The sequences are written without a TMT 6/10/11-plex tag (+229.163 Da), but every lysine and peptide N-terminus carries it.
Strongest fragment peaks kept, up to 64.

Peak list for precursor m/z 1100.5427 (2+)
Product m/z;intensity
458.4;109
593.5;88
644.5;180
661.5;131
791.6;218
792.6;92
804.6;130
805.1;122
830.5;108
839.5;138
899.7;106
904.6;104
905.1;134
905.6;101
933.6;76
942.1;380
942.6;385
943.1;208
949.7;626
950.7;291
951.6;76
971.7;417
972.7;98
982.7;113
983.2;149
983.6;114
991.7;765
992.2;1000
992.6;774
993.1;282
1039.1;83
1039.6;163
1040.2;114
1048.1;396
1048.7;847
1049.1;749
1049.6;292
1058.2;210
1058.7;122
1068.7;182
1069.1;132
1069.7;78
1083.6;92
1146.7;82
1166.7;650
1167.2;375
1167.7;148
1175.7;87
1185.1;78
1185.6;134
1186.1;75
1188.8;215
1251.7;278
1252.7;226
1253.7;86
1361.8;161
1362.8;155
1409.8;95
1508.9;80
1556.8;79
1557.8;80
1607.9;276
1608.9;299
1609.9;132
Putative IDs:
1. DIWFGTPEGEFVSMGVIS 0.90
Chemical formula: C99[13C]4H151N20[15N]O30S
Calculated mass: 2199.0761 Da
Bonds covered: 8 of 17
Specificity: one end was not made by the enzyme
Stretches of unproven order: D1-I2, G5-T6, P7-E8, G9-E10, S13-S18
Fragment annotation:
593.5,y6
839.5,y8
1251.7,y12
1409.8,y14
1556.8,y15
458.4,b2
644.5,b3
791.6,b4
949.7,b6
1175.7,b8
1361.8,b10
1508.9,b11
1607.9,b12
830.5,b5-H2O
792.6,b4 isotope
950.7,b6 isotope
1252.7,y12 isotope
1362.8,b10 isotope
1557.8,y15 isotope
1608.9,b12 isotope

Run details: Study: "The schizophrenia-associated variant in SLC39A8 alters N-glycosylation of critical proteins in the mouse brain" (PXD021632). Sampled organism(s): Mus musculus. The study asks whether the schizophrenia-associated A391T variant of the manganese transporter SLC39A8 changes protein N-glycosylation in the brain, using homozygous knock-in mice compared with wild type. Cortex N-glycopeptides from several mice were enriched, TMT-labelled, pooled and fractionated by high-pH reversed phase. These runs are fractions of one multiplexed pool. Experimental condition: material: cerebral cortex; time: adult; extract: N-glycopeptides (HILIC and multi-lectin enrichment, PNGase F deglycosylated); fraction: 9. Proteolysis: trypsin. Data were collected with CID fragmentation on Orbitrap Fusion Lumos. The fragment scans are low resolution (about ±0.5 m/z).